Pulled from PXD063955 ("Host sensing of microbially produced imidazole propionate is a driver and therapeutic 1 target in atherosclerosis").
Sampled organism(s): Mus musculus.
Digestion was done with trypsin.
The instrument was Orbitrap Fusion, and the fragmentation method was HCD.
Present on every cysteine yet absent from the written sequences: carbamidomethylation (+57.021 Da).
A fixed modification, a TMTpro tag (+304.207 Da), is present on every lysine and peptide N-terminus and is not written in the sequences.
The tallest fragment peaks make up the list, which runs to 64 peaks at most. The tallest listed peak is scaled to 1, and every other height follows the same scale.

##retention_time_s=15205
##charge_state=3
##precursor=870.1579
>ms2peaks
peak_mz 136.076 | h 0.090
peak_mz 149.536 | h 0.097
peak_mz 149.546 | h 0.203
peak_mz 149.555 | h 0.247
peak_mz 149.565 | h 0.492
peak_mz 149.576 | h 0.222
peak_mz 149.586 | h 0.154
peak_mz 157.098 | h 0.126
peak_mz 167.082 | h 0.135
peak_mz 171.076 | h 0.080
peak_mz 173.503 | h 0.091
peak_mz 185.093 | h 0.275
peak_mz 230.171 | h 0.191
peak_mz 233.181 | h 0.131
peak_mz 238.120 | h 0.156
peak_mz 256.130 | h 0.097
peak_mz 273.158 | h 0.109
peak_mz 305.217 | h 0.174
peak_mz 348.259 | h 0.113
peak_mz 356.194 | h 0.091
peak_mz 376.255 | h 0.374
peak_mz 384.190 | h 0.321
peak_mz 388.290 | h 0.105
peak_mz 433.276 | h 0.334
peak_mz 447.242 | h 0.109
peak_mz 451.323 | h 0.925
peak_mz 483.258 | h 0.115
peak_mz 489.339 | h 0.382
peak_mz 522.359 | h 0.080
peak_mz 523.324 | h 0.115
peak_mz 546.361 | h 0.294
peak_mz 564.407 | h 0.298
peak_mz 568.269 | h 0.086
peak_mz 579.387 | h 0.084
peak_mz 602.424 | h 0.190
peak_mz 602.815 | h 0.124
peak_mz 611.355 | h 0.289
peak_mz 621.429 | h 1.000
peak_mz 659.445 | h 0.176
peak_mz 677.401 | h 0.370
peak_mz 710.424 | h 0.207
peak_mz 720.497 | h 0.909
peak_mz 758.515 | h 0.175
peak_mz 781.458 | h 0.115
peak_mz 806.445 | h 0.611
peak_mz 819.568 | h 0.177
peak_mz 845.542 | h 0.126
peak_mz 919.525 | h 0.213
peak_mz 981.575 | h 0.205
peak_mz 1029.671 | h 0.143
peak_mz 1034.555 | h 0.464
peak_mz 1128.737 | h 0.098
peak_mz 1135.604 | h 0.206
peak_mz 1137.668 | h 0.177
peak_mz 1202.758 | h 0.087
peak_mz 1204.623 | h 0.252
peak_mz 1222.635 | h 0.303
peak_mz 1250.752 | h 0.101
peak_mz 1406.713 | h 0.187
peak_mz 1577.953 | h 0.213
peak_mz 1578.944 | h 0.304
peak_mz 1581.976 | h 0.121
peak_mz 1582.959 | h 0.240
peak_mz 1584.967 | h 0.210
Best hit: QLMELDTSPSPSAQVVGLK (firm)
Formula: C102[13C]14H196N24[15N]4O36S
Precursor mass error: +3.1 ppm
Bonds covered: 14 of 18
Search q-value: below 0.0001
Neutral mass: 2607.452 Da
Assigned peaks:
157.098	VG internal
167.082	SP-H2O internal
185.093	SP internal
238.120	PSA-H2O internal
256.130	PSA internal
305.217	cleaved tag
384.190	PSAQ internal
433.276	b(1)
451.323	y(1)
483.258	PSAQV internal
546.361	b(2)
564.407	y(2)
621.429	y(3)
677.401	b(3)
720.497	y(4)
806.445	b(4)
819.568	y(5)
919.525	b(5)
1034.555	b(6)
1135.604	b(7)
1202.758	y(9)
1204.623	b(8)-H2O
1222.635	b(8)
1406.713	b(10)